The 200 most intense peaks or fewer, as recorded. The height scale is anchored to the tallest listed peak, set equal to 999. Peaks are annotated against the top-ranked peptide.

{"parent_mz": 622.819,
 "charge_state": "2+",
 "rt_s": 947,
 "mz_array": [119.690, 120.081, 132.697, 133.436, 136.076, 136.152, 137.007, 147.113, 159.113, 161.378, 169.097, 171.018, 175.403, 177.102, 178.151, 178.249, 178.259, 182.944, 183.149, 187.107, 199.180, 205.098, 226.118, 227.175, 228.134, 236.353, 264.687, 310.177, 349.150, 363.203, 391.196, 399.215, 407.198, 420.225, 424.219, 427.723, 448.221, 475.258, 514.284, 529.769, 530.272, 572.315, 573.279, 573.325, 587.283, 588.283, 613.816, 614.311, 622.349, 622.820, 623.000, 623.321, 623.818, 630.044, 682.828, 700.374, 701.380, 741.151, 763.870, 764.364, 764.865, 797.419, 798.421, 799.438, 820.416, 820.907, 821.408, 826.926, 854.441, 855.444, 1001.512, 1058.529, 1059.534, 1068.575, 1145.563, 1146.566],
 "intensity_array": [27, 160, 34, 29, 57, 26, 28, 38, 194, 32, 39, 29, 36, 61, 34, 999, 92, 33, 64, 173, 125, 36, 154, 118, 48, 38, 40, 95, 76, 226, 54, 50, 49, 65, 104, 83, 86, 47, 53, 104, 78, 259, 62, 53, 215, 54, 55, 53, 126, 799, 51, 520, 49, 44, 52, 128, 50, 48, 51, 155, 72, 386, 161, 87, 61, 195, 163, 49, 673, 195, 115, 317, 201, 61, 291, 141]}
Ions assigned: 147.113 y1 +K | 310.177 y2 +Y | 424.219 y3 +N | 587.283 y4 +Y | 700.374 y5 +I | 797.419 y6 +P | 399.215 y6²⁺ | 854.441 y7 +G | 427.723 y7²⁺ | 1001.512 y8 +F | 1058.529 y9 +G | 529.769 y9²⁺ | 1145.563 y10 +S | 573.279 y10²⁺ | 187.107 b2 +VS | 391.196 b4 +GF | 448.221 b5 +G | 407.198 y3-NH3 | 169.097 b2-H2O | 226.118 b3-H2O | 159.113 a2 | 363.203 a4 | 420.225 a5 | 613.816 precursor-H2O²⁺ | 622.820 precursor²⁺ | 177.102 int(GF-CO) | 205.098 int(GF) | 349.150 int(SGFG) | 120.081 F immonium | 136.076 Y immonium | 530.272 y9²⁺ M+1 | 588.283 y4 M+1 | 623.321 precursor²⁺ M+1 | 623.818 precursor²⁺ M+2 | 701.380 y5 M+1 | 798.421 y6 M+1 | 855.444 y7 M+1 | 1059.534 y9 M+1 | 1146.566 y10 M+1
ID: VSGFGPIYNYK
Estimated probability: 99%
Monoisotopic mass: 1243.6237 Da; Bond coverage: 10 of 10; Species: Homo sapiens; Peptide ends: one end was not made by the enzyme

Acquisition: The biological source of the sample is Homo sapiens. Sample details: material: blood plasma IgG; clinical group: healthy control. Proteolysis: trypsin. Setup: Orbitrap Fusion Lumos, HCD.